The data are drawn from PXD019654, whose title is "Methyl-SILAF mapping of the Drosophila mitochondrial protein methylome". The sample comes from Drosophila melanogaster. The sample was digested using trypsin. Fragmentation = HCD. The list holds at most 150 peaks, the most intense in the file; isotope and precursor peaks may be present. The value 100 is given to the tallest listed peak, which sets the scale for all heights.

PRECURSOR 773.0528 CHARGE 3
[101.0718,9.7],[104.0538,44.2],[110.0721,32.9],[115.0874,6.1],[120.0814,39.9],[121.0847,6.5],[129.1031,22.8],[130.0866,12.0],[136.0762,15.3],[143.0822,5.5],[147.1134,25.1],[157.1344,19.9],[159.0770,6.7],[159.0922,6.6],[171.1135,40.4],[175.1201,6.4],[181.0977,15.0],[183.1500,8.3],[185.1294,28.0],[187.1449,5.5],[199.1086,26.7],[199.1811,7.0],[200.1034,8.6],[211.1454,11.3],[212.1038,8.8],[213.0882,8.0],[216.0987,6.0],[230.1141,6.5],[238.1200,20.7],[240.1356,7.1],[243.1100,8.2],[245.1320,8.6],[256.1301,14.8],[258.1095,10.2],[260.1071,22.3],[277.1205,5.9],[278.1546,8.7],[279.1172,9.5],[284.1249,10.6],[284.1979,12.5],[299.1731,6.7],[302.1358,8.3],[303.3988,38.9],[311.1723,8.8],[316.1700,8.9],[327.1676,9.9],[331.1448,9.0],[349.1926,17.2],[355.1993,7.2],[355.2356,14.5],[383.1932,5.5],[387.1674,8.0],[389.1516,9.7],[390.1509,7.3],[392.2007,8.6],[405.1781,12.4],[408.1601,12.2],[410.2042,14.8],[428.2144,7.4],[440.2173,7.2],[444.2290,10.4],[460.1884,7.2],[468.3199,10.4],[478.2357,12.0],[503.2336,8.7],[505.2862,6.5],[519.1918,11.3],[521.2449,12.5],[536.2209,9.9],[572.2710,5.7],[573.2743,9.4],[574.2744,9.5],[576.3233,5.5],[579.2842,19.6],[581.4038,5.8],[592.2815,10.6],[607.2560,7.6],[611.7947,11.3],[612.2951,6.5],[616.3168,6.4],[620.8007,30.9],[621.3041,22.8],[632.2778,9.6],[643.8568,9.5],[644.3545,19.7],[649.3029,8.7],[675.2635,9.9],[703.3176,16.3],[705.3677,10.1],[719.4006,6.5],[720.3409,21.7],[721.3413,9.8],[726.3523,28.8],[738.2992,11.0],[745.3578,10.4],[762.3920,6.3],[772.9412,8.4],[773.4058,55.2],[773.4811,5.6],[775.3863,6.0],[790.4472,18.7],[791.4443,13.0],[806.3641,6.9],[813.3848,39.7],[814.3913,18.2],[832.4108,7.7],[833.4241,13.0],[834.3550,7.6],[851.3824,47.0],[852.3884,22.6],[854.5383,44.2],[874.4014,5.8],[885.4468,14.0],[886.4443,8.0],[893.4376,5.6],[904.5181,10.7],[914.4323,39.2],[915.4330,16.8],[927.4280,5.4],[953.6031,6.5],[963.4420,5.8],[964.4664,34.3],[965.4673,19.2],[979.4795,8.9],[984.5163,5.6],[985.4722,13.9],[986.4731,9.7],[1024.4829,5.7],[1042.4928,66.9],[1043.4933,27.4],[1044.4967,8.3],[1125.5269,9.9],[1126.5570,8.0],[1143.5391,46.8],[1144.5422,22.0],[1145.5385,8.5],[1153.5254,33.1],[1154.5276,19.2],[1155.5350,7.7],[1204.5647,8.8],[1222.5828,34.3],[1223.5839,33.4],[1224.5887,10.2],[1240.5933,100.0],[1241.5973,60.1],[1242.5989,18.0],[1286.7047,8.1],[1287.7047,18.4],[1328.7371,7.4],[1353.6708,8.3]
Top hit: LAMQEFMILPTGATSFTEAMK
Estimated probability: 99%
Next best: nothing close
Mods: none; Theoretical neutral mass: 2316.1204 Da; Precursor error: +7.0 ppm; Matched intensity: 66%; Species: Drosophila melanogaster
Fragment assignments: 147.11 [y1], 278.15 [y2], 349.19 [y3], 478.24 [y4], 579.28 [y5], 726.35 [y6], 813.38 [y7], 914.43 [y8], 985.47 [y9], 1042.49 [y10], 1143.54 [y11], 572.27 [y11^2], 1240.59 [y12], 620.80 [y12^2], 1353.67 [y13], 185.13 [b2], 316.17 [b3], 444.23 [b4], 573.27 [b5], 720.34 [b6], 851.38 [b7], 964.47 [b8], 129.10 [y1-18], 130.09 [y1-17], 1024.48 [y10-18], 1125.53 [y11-18], 1222.58 [y12-18], 611.79 [y12-18^2], 703.32 [b6-17], 834.36 [b7-17], 157.13 [a2], 159.08 [internal TG], 171.11 [internal PT-28], 181.10 [internal PT-18], 183.15 [internal LP-28], 199.11 [internal PT], 211.15 [internal LP], 212.10 [internal TGA-18], 230.11 [internal TGA], 238.12 [internal PTG-18], 245.13 [internal MI], 256.13 [internal PTG], 258.11 [internal QE], 260.11 [internal MQ], 277.12 [internal EF], 279.12 [internal FM], 284.12 [internal TEA-18], 302.14 [internal TEA], 327.17 [internal PTGA], 331.14 [internal AMQ], 387.17 [internal QEF-18], 389.15 [internal MQE], 390.15 [internal EFM-18], 392.20 [internal FMI], 405.18 [internal QEF], 408.16 [internal EFM], 428.21 [internal PTGAT], 460.19 [internal AMQE], 505.29 [internal FMIL], 521.24 [internal EFMI], 536.22 [internal MQEF], 101.07 [imm Q], 104.05 [imm M], 120.08 [imm F], 121.08 [imm F isotope], 612.30 [y12-18^2 isotope], 621.30 [y12^2 isotope], 721.34 [b6 isotope], 814.39 [y7 isotope], 852.39 [b7 isotope], 915.43 [y8 isotope], 965.47 [b8 isotope], 986.47 [y9 isotope], 1043.49 [y10 isotope], 1044.50 [y10 2nd isotope], 1144.54 [y11 isotope], 1145.54 [y11 2nd isotope], 1223.58 [y12-18 isotope], 1224.59 [y12-18 2nd isotope], 1241.60 [y12 isotope], 1242.60 [y12 2nd isotope]